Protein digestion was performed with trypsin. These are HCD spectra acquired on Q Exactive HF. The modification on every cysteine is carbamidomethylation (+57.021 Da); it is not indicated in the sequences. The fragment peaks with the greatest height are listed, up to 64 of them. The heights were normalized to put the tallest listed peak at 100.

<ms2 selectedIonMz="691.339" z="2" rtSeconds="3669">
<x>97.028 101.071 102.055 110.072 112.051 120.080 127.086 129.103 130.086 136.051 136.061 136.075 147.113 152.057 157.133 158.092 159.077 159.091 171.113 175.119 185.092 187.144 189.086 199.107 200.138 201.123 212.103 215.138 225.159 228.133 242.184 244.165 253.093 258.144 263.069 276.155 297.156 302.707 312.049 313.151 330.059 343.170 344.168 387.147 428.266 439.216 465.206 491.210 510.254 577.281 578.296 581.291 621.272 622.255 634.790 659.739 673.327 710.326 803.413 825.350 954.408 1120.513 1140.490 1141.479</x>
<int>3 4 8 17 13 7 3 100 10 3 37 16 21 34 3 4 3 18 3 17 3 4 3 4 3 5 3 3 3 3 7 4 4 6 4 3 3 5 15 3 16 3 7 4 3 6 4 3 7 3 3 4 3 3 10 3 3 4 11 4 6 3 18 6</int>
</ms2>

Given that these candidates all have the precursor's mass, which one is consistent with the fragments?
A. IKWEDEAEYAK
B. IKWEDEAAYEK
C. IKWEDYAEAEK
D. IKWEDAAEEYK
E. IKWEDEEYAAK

Candidate B, IKWEDEAAYEK. Tally of matched b and y ions: 10 for A, 12 for B, 9 for C, 9 for D and 9 for E.

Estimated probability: 99%
Marked peaks: Imm-E at 102.055 | y(1)-H2O at 129.103 | y(1)-NH3 at 130.086 | Imm-Y at 136.075 | y(1) at 147.113 | Imm-W at 159.091 | b(2)-NH3 at 225.159 | b(2) at 242.184 | y(2)-H2O at 258.144 | y(2) at 276.155 | int DEAA at 387.147 | b(3) at 428.266 | y(3) at 439.216 | y(4) at 510.254 | y(5) at 581.291 | y(10)(2+) at 634.790 | y(6) at 710.326 | y(7) at 825.350 | y(8) at 954.408 | y(9) at 1140.490